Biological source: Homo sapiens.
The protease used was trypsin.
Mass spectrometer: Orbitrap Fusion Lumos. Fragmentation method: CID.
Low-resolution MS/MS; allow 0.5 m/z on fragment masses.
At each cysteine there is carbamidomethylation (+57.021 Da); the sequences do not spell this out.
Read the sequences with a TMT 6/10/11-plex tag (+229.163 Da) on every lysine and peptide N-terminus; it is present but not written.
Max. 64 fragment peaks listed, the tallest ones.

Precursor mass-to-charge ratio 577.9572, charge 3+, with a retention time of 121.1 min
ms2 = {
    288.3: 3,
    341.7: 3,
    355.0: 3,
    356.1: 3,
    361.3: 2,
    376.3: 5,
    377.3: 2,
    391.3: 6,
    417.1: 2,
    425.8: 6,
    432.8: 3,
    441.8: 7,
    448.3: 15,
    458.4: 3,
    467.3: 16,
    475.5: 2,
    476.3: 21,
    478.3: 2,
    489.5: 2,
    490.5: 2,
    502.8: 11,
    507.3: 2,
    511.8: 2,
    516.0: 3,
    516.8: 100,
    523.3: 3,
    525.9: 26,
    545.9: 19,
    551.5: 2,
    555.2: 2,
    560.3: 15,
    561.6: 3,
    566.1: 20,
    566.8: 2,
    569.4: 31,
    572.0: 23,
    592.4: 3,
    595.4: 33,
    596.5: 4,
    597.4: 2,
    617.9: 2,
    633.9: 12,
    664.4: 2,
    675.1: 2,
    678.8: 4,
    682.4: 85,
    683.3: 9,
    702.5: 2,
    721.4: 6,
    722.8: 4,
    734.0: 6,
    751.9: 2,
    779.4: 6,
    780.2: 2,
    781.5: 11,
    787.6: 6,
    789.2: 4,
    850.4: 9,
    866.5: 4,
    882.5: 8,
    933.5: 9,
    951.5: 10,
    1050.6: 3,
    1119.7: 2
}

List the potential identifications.
FTNEETVSFCLR
Match probability: 99%
Also possible: n/a

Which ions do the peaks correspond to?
{"288.3": "y2", "341.7": "y5^2", "391.3": "y6^2", "441.8": "y7^2", "448.3": "y3", "467.3": "b6-H2O^2", "476.3": "b6^2", "478.3": "b2", "516.8": "b7-H2O^2", "525.9": "b7^2", "560.3": "b8-H2O^2", "569.4": "b8^2", "572.0": "parent-H2O^3", "592.4": "b3", "595.4": "y4", "596.5": "y4+i", "633.9": "b9-H2O^2", "682.4": "y5", "683.3": "y5+i", "721.4": "b4", "722.8": "b10^2", "779.4": "b11^2", "781.5": "y6", "850.4": "b5", "882.5": "y7", "933.5": "b6-H2O", "951.5": "b6", "1050.6": "b7"}

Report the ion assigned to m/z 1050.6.
The peak at m/z 1050.6 is the ion b7, which here means the first 7 residues (FTNEETV), charge 1+.

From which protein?
CYFIP-related Rac1 interactor B (CYRIB, Q9NUQ9), residues 244 to 255.